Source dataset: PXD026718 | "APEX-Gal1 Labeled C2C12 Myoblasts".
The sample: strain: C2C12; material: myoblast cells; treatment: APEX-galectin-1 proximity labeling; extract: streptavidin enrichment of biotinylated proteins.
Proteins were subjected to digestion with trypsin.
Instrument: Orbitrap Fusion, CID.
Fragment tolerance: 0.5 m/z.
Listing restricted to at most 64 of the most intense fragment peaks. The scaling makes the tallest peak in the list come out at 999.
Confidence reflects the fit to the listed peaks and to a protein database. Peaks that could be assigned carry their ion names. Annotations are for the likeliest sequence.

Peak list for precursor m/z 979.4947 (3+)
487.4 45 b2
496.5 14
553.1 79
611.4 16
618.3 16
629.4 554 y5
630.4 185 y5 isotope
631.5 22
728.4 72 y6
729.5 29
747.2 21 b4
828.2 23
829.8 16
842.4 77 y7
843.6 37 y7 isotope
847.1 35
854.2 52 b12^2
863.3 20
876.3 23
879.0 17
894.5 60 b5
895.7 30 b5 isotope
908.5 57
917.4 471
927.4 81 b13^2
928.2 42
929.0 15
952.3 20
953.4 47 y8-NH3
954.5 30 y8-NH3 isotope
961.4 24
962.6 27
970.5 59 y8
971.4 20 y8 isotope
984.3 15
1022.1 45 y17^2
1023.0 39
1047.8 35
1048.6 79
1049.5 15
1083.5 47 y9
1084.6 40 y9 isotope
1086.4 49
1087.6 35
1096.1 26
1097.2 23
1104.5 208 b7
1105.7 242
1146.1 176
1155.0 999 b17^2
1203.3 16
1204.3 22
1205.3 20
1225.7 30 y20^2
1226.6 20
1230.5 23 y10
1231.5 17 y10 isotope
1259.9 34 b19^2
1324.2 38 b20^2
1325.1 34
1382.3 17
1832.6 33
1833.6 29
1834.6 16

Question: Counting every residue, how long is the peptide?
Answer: The peptide has 22 residues.

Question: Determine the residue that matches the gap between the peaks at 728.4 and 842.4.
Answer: Gap: 114.0 | Match: asparagine (N) | Residue mass: 114.0

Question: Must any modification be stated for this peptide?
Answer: Reportable modification: yes; a TMT 6/10/11-plex tag on K2 and carbamidomethylation on C11.

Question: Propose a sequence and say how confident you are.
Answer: EK[TMT6plex]PYFPIPEDC[Carbamidomethyl]TFIQNVPLEDR (confidence 0.99)

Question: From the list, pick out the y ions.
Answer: y5, y6, y7, y8, y9, y10, y17 and y20.

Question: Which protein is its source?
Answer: Heterogeneous nuclear ribonucleoprotein U (Hnrnpu, Q8VEK3), residues 439 to 460.

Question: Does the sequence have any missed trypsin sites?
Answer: No.